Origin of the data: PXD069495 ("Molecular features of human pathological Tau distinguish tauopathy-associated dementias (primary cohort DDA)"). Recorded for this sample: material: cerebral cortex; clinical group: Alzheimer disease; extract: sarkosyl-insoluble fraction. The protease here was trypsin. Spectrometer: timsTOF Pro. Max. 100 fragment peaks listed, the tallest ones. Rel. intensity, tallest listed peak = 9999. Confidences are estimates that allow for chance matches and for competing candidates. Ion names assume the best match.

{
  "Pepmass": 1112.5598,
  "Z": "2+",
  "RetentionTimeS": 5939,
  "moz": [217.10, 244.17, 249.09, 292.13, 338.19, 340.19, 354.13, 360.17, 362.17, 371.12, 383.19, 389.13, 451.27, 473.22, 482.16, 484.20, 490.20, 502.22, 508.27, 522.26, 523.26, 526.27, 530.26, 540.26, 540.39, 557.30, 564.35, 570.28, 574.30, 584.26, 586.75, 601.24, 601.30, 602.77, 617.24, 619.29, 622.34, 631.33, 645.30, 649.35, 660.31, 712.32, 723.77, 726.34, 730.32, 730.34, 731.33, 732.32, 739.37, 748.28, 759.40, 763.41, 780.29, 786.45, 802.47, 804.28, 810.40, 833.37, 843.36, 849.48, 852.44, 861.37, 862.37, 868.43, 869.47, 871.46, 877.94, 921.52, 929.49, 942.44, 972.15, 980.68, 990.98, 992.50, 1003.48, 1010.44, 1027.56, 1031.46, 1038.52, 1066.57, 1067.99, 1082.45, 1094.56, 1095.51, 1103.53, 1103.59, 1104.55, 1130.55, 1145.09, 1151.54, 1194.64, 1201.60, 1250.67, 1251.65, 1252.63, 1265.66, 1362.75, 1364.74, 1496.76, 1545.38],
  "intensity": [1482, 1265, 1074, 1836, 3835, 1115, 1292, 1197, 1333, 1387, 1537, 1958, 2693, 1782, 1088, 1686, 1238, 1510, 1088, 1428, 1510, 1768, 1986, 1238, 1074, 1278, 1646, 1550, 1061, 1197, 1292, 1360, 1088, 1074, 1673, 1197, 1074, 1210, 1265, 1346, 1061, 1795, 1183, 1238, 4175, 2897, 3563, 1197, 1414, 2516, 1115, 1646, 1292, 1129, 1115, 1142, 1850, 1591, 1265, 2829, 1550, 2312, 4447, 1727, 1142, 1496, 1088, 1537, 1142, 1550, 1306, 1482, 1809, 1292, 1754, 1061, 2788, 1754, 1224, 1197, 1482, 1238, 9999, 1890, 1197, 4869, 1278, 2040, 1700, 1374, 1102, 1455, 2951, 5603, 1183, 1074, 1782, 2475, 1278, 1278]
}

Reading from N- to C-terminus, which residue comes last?
Arginine, i.e. R.

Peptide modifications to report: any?
Affirmative: propionamide on C12 and deamidation on N14.

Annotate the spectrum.
338.19 y2 +YR
451.27 y3 +I
564.35 y4 +L
849.48 y7 +N[Deamidated]GL
1094.56 y9 +C[Propionamide]A
1250.67 y11 +GV
389.13 b4
502.22 b5 +I
617.24 b6 +D
730.32 b7 +I
861.37 b8 +M
1031.46 b10 +LG
1130.55 b11 +V
739.37 y13-NH3(2+)
371.12 b4-H2O
484.20 b5-H2O
712.32 b7-H2O
843.36 b8-H2O
833.37 a8
1003.48 a10
1103.53 parent-H2O(2+)

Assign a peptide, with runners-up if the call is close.
DSEGIDIMLGVC[Propionamide]AN[Deamidated]GLLIYR [90%]

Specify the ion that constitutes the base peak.
m/z 1094.56, ion y9, the last 9 residues (CANGLLIYR), charge 1+.

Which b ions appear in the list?
b4, b5, b6, b7, b8, b10 and b11.

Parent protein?
Band 4.1-like protein 1 (EPB41L1, Q9H4G0), residues 292 to 311.